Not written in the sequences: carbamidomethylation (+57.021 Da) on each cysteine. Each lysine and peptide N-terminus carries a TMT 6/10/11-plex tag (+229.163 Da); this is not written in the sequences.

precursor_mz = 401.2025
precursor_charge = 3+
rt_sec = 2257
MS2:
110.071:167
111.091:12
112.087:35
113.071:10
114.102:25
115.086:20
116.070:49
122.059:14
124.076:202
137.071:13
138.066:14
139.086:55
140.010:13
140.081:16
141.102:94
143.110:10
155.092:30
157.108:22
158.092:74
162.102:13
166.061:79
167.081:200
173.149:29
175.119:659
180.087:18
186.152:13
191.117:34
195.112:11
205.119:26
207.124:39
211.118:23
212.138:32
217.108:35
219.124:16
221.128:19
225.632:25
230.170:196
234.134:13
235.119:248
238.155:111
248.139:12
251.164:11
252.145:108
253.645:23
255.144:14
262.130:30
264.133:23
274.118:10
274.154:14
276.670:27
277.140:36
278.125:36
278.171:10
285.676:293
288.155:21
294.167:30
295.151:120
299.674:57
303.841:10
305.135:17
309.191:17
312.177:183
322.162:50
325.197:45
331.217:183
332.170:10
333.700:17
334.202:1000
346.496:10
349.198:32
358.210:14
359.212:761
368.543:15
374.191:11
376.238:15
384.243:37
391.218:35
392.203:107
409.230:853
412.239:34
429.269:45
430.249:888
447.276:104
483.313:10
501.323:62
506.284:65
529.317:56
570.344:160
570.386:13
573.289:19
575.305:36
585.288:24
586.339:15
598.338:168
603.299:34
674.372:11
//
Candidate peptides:
#1 EAVS(ph)PPHR, 0.99
Share of listed intensity explained: 59% | Cleavages seen: 7 of 7 | Source protein: Phosphatidate cytidylyltransferase 1 (CDS1, Q92903) | Precursor neutral mass: 1200.586 Da | Stretches of unproven order: none
Peaks accounted for:
175.119,y1 +R
312.177,y2 +H
409.230,y3 +P
205.119,y3²⁺
506.284,y4 +P
253.645,y4²⁺
359.212,b1 +E
430.249,b2 +A
529.317,b3 +V
157.108,y1-H2O
158.092,y1-NH3
294.167,y2-H2O
295.151,y2-NH3
391.218,y3-H2O
392.203,y3-NH3
575.305,y5-H3PO4
288.155,y5-H3PO4²⁺
674.372,y6-H3PO4
412.239,b2-H2O
598.338,b4-H3PO4
331.217,a1
501.323,a3
368.543,p-H3PO4³⁺
195.112,PP internal
207.124,PH-CO internal
235.119,PH internal
332.170,PPH internal
110.071,imm H
112.087,imm R-NH3
230.170,intact tag

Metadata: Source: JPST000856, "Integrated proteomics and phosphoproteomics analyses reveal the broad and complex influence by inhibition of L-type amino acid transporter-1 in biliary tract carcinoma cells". The material is from Homo sapiens. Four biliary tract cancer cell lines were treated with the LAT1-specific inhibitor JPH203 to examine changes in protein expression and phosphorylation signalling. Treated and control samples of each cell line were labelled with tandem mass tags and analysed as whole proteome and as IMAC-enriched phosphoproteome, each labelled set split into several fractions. Experimental condition: strain: HuCCT1; material: biliary tract cancer cells; extract: IMAC phosphopeptide enrichment. The digestion used trypsin. Spectrometer: Q Exactive.